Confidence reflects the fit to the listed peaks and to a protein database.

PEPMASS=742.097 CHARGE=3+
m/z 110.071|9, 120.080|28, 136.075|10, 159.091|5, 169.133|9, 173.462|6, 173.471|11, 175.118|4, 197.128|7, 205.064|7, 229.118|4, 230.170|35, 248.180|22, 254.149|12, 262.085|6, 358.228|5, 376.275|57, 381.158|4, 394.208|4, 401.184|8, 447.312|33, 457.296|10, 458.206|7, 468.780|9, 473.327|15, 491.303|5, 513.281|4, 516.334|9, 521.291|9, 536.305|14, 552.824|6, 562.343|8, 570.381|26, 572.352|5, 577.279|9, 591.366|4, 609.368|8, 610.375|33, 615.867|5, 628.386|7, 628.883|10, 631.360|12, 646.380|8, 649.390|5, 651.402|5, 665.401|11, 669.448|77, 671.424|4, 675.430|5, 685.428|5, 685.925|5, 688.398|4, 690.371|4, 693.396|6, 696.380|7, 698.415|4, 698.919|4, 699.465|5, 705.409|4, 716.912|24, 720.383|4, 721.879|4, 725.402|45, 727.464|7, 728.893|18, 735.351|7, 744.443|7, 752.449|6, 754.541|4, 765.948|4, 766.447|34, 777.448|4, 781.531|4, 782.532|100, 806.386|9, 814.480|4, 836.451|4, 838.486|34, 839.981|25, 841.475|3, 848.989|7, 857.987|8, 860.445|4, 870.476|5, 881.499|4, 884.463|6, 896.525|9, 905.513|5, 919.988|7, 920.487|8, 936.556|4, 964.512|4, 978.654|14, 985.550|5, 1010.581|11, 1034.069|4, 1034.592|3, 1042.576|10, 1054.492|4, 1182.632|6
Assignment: [TMT6plex]-QVLVIPVGM[Oxidation]GFLDYAK[TMT6plex]
Reliability: high, 99%
Calculated monoisotopic mass: 2223.2743 Da; Intensity explained: 52%; Order not shown by the fragments: P6-V7, G8-M9
Ions assigned: b5 at 782.532, b4 at 669.448, y1 at 376.275, y4 at 725.402, intact tag at 230.170, y5 at 838.486, y3 at 610.375, y2 at 447.312, F immonium at 120.080, b3 at 570.381, b7 at 978.654, internal PVG at 254.149, b2 at 457.296, y7 at 1042.576, Y immonium at 136.075, internal PV-CO at 169.133, internal PVGM[Oxidation] at 401.184, internal PV at 197.128, internal GM[Oxidation] at 205.064, internal PVGM[Oxidation]G at 458.206, internal GM[Oxidation]G at 262.085, y9-CH4SO at 1182.632, b1 at 358.228, y6 at 985.550, internal LD at 229.118, a5 at 754.541, y11^2+ at 721.879, y7-NH3^2+ at 513.281

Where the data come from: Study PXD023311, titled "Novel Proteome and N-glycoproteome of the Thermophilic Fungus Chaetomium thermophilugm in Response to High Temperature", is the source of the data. Sampled organism(s): Thermochaetoides thermophila. Recorded for this sample: strain: CGMCC 3.17990; material: mycelium; medium: CCM medium; time: 3 days growth; temperature: 30, 50 and 55 °C mixed in one TMT set; fraction: 5. The peptides result from digestion with trypsin. The mass spectrometer used was Q Exactive Plus, with HCD as the fragmentation method.